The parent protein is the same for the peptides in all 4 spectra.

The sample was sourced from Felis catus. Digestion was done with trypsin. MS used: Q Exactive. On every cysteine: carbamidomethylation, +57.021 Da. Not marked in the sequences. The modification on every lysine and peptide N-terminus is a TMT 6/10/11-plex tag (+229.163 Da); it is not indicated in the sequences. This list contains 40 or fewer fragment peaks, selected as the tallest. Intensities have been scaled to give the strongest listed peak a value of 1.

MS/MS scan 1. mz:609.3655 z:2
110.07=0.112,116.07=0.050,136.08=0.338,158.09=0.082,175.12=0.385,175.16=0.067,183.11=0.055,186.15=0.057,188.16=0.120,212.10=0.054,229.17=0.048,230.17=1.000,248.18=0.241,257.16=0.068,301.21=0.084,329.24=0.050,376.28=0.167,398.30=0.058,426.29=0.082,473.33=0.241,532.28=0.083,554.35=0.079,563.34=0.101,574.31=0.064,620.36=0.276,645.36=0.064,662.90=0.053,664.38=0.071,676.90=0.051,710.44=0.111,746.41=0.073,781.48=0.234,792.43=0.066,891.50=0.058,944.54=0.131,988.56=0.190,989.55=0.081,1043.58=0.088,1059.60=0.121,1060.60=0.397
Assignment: PVQGVAYVR [firm]
What each peak is:
136.08,imm. Y
158.09,y1-NH3
175.12,y1
230.17,tag ion
257.16,y2-NH3
398.30,a2
426.29,b2
554.35,b3
664.38,y6
710.44,b5
781.48,b6
792.43,y7
891.50,y8
944.54,b7

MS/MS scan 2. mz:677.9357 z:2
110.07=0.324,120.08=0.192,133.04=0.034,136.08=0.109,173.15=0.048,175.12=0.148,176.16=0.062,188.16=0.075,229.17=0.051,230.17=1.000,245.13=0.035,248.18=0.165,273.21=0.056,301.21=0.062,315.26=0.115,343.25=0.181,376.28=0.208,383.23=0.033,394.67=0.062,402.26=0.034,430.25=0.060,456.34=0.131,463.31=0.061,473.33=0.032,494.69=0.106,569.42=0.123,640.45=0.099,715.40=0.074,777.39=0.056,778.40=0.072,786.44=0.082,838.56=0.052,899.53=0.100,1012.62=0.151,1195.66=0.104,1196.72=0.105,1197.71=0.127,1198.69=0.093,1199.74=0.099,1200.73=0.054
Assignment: ILLAPTLAASR [firm]
What each peak is:
175.12,y1
230.17,tag ion
245.13,y2-NH3
315.26,a1
343.25,b1
383.23,LAPT internal
456.34,b2
569.42,b3
640.45,b4
715.40,y7
786.44,y8
838.56,b6
899.53,y9
1012.62,y10

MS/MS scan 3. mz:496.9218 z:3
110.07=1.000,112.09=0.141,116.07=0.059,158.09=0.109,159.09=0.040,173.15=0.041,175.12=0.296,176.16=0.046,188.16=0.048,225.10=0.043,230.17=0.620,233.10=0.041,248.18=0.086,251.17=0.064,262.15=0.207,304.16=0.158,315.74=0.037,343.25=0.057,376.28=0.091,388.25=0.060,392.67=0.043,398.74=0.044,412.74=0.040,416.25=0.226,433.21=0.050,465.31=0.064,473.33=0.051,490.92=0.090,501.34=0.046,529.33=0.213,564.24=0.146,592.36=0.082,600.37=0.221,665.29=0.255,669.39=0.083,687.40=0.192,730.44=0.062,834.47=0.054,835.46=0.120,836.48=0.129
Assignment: WIASHTMEER [firm]
What each peak is:
110.07,imm. H
112.09,imm. R-NH3
158.09,y1-NH3
159.09,imm. W
175.12,y1
225.10,SH internal
230.17,tag ion
233.10,TM internal
304.16,y2
388.25,a1
392.67,y6-H2O^2+
412.74,b5^2+
416.25,b1
433.21,y3
490.92,precursor-H2O^3+
501.34,a2
529.33,b2
564.24,y4
600.37,b3
665.29,y5
669.39,b4-H2O
687.40,b4

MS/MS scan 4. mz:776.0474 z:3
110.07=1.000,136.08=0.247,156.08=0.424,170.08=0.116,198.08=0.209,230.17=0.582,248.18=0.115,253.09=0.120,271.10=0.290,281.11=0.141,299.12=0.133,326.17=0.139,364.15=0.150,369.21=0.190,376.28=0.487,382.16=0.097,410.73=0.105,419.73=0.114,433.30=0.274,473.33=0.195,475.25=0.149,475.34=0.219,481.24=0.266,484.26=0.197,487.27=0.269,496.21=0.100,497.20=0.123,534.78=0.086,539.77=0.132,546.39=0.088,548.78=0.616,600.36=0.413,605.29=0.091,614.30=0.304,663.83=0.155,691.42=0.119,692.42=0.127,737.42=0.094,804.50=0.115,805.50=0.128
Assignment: EGAIHTEEMVYELNPLDH [firm]
What each peak is:
110.07,imm. H
136.08,imm. Y
156.08,y1
230.17,tag ion
253.09,y2-H2O
271.10,y2
326.17,PLD internal
369.21,b5^2+
410.73,b6-H2O^2+
419.73,b6^2+
475.25,b7-H2O^2+
481.24,y4
484.26,b7^2+
487.27,b3
539.77,b8-H2O^2+
548.78,b8^2+
600.36,b4
605.29,b9-H2O^2+
614.30,b9^2+
663.83,b10^2+
737.42,b5

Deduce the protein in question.
C4a anaphylatoxin (A0ABI7YU38).